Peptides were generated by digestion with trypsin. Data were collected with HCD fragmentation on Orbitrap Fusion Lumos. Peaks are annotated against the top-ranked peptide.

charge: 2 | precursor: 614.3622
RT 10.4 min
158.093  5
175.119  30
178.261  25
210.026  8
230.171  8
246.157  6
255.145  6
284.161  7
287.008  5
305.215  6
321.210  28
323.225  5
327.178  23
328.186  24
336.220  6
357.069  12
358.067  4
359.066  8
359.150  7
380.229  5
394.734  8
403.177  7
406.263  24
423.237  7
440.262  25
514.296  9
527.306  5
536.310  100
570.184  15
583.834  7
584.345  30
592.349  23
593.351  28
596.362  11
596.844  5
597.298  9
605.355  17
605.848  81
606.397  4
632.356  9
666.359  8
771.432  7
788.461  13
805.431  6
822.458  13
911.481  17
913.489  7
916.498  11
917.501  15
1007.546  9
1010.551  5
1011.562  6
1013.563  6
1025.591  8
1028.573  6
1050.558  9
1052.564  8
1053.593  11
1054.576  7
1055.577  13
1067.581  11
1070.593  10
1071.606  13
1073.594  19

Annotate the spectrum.
175.119,y1
246.157,y2
440.262,y4
596.362,y5
822.458,y7
406.263,b1
632.356,b3
788.461,b4
394.734,b4 2+
1053.593,b7
527.306,b7 2+
158.093,y1-NH3
423.237,y4-NH3
805.431,y7-NH3
771.432,b4-NH3
605.355,precursor-H2O 2+
605.848,precursor-NH3 2+
305.215,tag ion

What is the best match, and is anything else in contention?
  [+304.2071]-TPERPPAR - 95%

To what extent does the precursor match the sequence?
Since the calculated m/z is 614.3601, the error works out to +3.4 ppm.

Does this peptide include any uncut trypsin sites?
Zero.

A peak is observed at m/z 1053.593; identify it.
The identity of the m/z 1053.593 peak is b7: the first 7 residues (TPERPPA), charge 1+.